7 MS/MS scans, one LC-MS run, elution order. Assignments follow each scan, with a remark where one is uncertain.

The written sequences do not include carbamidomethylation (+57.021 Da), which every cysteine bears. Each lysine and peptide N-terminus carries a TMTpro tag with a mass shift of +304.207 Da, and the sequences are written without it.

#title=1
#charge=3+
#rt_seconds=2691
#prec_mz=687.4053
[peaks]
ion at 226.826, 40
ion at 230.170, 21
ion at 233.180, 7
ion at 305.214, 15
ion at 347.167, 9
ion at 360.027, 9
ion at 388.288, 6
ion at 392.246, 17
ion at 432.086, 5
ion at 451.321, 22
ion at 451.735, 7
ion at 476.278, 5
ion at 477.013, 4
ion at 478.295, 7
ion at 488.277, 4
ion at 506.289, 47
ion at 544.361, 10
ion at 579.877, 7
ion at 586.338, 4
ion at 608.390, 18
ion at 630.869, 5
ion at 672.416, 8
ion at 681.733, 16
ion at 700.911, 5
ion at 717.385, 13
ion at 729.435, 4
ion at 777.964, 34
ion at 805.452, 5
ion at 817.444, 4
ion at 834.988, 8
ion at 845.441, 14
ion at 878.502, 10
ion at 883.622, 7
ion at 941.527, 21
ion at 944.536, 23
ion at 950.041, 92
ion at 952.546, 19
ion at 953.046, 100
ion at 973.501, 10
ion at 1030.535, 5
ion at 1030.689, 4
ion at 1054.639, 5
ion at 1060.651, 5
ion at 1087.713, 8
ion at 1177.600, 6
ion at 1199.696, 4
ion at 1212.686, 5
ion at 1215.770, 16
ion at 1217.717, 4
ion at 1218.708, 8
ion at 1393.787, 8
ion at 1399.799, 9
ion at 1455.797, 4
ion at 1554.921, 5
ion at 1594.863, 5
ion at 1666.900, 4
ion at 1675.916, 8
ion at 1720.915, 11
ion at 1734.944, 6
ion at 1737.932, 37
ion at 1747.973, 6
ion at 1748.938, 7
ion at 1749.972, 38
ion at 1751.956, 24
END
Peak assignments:
305.214: whole tag
392.246: b1+
451.321: y1+
478.295: a2+
488.277: b2-H2O+
506.289: b2+
544.361: y4++
579.877: y5++
608.390: y6++
672.416: y7++
681.733: precursor-NH3+++
717.385: b4+
729.435: y8++
777.964: y9++
805.452: b10++
817.444: a5+
834.988: y10++
845.441: b5+
883.622: y2+
973.501: b7+
1030.689: y3+
1087.713: y4+
1177.600: b9+
1215.770: y6+
1554.921: y9+
Putative peptide: SNPNQGAGFKK
Estimated confidence: 0.99
Competing matches: nothing close
Theoretical neutral mass: 2059.1996 Da | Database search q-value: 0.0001 | Neutral mass: 2059.194 Da

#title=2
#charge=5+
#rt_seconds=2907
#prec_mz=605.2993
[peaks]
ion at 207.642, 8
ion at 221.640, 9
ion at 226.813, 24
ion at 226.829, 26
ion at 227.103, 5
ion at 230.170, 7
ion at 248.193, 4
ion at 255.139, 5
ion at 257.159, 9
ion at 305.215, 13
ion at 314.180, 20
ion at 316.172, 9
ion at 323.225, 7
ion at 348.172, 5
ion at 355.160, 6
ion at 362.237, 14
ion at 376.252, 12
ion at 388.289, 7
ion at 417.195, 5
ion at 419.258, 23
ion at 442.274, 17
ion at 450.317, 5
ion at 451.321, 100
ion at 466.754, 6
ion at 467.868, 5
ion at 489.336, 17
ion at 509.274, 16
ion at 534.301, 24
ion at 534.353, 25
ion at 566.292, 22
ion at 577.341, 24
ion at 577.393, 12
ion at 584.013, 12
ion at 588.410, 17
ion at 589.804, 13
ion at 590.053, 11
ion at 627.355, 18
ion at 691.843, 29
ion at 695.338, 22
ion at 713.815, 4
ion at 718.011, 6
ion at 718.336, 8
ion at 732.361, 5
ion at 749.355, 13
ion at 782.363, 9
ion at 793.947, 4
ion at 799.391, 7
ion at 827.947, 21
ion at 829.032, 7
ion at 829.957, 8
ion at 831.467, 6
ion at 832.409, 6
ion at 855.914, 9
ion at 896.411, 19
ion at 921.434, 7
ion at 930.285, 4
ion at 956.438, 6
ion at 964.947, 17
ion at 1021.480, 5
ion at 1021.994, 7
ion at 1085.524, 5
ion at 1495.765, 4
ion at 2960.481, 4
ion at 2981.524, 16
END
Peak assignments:
221.640: b1++
257.159: b2++
305.215: whole tag
314.180: b3++
355.160: internal PEQ
442.274: b1+
627.355: b3+
691.843: y11++
749.355: y12++
855.914: y14++
921.434: y15++
956.438: y16-NH3++
964.947: y16++
1021.480: y17++
1085.524: y18++
Putative peptide: HANPEQLSMNVDHEQQSLEEARR
Estimated confidence: 0.90
Competing matches: nothing close
Theoretical neutral mass: 3021.4647 Da | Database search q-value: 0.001 | Neutral mass: 3021.460 Da

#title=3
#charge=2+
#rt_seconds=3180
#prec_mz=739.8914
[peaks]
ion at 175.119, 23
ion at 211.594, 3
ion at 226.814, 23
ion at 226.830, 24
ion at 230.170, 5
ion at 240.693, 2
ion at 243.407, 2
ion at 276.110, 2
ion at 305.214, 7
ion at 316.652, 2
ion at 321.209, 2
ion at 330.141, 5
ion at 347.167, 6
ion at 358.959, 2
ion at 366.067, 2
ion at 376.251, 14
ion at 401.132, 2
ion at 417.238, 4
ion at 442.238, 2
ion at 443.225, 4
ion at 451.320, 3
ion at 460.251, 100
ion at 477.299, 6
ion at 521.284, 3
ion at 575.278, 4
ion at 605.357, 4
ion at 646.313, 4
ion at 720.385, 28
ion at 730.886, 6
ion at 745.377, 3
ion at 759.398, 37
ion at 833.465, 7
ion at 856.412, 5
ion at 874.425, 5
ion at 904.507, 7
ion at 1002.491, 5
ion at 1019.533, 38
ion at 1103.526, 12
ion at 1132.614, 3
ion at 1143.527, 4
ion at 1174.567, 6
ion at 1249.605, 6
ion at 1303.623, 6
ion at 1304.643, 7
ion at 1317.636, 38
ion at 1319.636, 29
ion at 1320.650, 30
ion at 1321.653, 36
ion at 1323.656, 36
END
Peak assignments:
175.119: y1+
305.214: whole tag
330.141: y3-NH3+
347.167: y3+
376.251: b1+
442.238: y4-H2O+
443.225: y4-NH3+
460.251: y4+
477.299: b2+
575.278: y5+
605.357: b3+
646.313: y6+
720.385: b4+
730.886: precursor-H2O++
759.398: y7+
833.465: b5+
856.412: y8-H2O+
874.425: y8+
904.507: b6+
1002.491: y9+
1019.533: b7+
1103.526: y10+
1132.614: b8+
Putative peptide: ATQDLADIGDR
Estimated confidence: 0.99
Competing matches: nothing close
Theoretical neutral mass: 1477.7697 Da | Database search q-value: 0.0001 | Neutral mass: 1477.768 Da

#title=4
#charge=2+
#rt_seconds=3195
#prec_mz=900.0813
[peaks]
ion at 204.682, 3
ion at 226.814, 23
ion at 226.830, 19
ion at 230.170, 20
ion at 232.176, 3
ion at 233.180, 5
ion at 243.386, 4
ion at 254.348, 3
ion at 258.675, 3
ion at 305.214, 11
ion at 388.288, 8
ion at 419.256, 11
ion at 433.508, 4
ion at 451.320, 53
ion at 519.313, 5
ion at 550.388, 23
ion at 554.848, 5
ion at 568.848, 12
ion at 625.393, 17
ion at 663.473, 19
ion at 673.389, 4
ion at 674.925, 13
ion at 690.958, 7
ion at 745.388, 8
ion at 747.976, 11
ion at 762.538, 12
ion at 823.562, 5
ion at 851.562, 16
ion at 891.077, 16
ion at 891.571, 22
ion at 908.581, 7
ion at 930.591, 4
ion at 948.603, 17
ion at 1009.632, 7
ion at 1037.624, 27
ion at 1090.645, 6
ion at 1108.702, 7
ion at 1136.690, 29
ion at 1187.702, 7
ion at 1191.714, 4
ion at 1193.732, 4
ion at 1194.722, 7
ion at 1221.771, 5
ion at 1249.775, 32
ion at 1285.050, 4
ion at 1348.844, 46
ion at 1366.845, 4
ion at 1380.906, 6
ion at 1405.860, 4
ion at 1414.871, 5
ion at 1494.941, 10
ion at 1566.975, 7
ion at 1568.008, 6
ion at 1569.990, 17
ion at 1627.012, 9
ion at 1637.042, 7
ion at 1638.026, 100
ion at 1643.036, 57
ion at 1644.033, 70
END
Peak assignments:
305.214: whole tag
419.256: b1+
451.320: y1+
519.313: b4++
550.388: y2+
568.848: b5++
625.393: b6++
663.473: y3+
674.925: b7++
690.958: y7++
762.538: y4+
823.562: a2+
851.562: b2+
891.077: precursor-H2O++
891.571: precursor-H2O++ M+1
908.581: b3+
930.591: y6-H2O+
948.603: y6+
1009.632: a4+
1037.624: b4+
1108.702: a5+
1136.690: b5+
1249.775: b6+
1348.844: b7+
1380.906: y7+
Putative peptide: NKGEVLVK
Estimated confidence: 0.99
Competing matches: nothing close
Theoretical neutral mass: 1798.1498 Da | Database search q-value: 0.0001 | Neutral mass: 1798.148 Da

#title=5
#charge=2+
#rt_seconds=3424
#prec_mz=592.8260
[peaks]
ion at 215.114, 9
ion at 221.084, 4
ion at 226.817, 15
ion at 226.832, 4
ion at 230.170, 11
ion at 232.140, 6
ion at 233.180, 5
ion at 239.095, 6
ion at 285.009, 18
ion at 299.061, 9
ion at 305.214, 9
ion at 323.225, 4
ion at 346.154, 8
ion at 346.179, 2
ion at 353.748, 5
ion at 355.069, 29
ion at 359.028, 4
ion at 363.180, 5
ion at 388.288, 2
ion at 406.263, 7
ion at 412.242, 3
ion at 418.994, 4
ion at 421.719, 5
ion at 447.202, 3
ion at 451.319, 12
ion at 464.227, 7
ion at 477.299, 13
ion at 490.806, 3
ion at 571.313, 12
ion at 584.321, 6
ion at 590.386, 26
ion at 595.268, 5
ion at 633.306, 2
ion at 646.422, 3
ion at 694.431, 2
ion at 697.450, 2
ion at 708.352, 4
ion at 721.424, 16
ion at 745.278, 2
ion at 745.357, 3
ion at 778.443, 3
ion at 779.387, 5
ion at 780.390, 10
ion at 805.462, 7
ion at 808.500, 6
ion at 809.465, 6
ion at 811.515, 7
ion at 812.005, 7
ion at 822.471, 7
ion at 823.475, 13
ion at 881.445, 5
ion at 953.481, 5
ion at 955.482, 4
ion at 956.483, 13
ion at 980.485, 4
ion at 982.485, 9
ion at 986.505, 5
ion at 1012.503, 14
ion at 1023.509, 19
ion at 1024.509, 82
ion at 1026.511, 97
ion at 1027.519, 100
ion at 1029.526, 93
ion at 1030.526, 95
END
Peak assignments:
215.114: y2-NH3+
232.140: y2+
305.214: whole tag
346.154: y3-NH3+
363.180: y3+
406.263: b1+
447.202: y4-NH3+
464.227: y4+
477.299: b2+
590.386: b3+
595.268: y5+
708.352: y6+
721.424: b4+
779.387: y7+
822.471: b5+
Putative peptide: TALMTMGR
Estimated confidence: 0.60
Competing matches: TAIMTMGR - 0.30
Neutral mass: 1183.637 Da

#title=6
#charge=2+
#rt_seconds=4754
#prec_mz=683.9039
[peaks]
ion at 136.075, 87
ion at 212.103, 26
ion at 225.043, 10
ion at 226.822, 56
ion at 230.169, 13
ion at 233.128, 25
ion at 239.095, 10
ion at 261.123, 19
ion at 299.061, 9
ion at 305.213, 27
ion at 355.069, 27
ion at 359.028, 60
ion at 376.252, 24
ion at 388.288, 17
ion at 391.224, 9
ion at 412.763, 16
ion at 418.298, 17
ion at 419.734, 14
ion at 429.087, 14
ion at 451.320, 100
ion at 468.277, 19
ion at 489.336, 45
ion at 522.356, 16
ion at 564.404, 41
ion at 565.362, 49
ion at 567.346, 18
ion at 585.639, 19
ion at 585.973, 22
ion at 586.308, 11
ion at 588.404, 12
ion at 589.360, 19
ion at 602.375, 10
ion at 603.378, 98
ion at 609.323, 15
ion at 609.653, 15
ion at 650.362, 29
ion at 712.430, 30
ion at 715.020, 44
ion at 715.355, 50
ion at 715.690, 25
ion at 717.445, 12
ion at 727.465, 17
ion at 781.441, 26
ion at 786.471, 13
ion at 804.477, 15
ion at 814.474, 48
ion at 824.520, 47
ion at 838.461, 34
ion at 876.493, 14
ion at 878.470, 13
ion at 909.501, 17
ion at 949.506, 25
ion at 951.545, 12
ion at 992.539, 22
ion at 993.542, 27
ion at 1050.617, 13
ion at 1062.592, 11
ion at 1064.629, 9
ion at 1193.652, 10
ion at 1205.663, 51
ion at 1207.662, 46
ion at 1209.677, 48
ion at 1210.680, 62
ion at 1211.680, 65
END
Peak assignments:
305.213: whole tag
418.298: b1+
489.336: b2+
588.404: b3+
650.362: y5+
717.445: b4+
786.471: b5-H2O+
804.477: b5+
878.470: y7+
949.506: y8+
951.545: b6+
1064.629: b7+
Putative peptide: LAVESFLQR
Estimated confidence: 0.90
Competing matches: nothing close
Theoretical neutral mass: 1365.7941 Da | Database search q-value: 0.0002 | Neutral mass: 1365.793 Da
Probably co-isolated: YVDVGATYYFNK (3+, m/z 683.37): y1+ 451.320, y2+ 565.362, b2+ 567.346, y3+ 712.430, b4+ 781.441, b5+ 838.461, b6+ 909.501

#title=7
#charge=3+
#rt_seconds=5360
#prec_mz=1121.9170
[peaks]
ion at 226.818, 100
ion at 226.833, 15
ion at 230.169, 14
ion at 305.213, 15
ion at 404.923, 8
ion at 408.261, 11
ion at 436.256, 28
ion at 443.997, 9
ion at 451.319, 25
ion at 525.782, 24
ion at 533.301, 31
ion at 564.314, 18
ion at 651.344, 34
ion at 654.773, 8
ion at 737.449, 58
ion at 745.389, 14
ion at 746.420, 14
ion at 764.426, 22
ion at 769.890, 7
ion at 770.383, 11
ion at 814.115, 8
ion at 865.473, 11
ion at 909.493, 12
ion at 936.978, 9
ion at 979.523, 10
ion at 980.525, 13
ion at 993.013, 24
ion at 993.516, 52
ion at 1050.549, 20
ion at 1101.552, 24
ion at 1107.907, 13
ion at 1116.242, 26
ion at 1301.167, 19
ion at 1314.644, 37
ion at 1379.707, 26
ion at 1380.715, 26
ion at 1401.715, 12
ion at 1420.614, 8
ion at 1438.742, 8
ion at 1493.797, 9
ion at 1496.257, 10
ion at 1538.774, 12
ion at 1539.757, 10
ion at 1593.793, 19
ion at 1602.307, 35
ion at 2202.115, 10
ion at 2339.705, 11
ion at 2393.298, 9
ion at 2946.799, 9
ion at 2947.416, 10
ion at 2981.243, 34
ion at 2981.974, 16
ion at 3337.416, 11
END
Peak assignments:
305.213: whole tag
408.261: a1+
436.256: b1+
451.319: y1+
533.301: y7++
564.314: b2+
651.344: b3+
737.449: y4+
746.420: b4-H2O+
764.426: b4+
769.890: y11++
865.473: b5+
909.493: y6+
979.523: b6+
980.525: b6+ M+1
993.013: y15++
993.516: y15++ M+1
1050.549: b7+
1116.242: precursor-NH3+++
1379.707: b10+
1380.715: b10+ M+1
1538.774: y11+
Putative peptide: MQSITNALTDLGYLTQEDRGDGTQK
Estimated confidence: 0.99
Competing matches: nothing close
Theoretical neutral mass: 3362.7273 Da | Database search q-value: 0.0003 | Neutral mass: 3362.729 Da

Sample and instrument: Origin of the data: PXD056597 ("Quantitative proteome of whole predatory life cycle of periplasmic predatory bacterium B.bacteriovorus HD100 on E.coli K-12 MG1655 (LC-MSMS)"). The sample was prepared from Bdellovibrio bacteriovorus HD100. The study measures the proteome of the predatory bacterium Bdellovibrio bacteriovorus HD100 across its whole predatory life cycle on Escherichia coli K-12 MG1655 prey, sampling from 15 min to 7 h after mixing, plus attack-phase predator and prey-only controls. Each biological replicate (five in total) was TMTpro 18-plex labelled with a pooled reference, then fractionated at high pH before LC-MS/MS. Conditions of this sample: strain: HD100 and K-12 MG1655; material: cell pellet; genotype: wild type; medium: Ca/HEPES buffer. Protein digestion was performed with trypsin. The mass spectrometer used for acquisition was Orbitrap Fusion Lumos.